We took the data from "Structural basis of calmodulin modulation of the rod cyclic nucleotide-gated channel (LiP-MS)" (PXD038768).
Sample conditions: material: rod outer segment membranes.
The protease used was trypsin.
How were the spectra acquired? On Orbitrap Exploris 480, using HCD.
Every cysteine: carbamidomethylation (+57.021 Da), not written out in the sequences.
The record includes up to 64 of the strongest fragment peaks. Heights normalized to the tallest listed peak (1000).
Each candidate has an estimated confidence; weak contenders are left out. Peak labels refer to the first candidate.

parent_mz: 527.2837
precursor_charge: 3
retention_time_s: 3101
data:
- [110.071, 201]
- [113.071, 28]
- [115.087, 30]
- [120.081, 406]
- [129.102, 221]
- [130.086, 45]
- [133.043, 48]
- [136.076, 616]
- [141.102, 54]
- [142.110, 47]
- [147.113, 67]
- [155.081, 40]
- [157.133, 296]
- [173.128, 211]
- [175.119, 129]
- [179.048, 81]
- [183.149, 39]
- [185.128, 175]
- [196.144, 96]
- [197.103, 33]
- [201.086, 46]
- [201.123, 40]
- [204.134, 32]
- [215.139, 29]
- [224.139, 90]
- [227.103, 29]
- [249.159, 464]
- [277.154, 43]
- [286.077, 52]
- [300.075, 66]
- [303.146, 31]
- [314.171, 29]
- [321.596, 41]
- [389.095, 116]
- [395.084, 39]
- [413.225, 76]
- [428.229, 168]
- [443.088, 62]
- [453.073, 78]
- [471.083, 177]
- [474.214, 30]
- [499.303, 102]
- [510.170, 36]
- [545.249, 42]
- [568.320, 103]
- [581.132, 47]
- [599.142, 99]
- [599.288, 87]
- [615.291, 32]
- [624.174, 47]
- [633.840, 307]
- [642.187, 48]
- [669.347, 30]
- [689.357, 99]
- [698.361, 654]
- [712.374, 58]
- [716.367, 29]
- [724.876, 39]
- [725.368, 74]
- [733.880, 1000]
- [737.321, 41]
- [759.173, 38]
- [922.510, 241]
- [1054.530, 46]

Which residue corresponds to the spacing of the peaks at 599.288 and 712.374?
The residue matching the gap of 113.086 is leucine or isoleucine (L/I), residue mass 113.084.

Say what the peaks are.
110.071 = imm H | 157.133 = a2 | 175.119 = y1 | 185.128 = b2 | 201.086 = int. AE | 314.171 = b3 | 413.225 = y3 | 474.214 = int. EMGR | 568.320 = y10^2+ | 599.288 = y5 | 633.840 = y11^2+ | 689.357 = y12-18^2+ | 698.361 = y12^2+ | 712.374 = y6 | 724.876 = y13-18^2+ | 725.368 = y13-17^2+ | 733.880 = y13^2+ | 922.510 = y8

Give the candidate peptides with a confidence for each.
1) IAEMGRPILGEHTR (0.99)

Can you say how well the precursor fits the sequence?
Computed m/z 527.2840, giving -0.5 ppm error.

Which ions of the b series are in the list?
b2 and b3.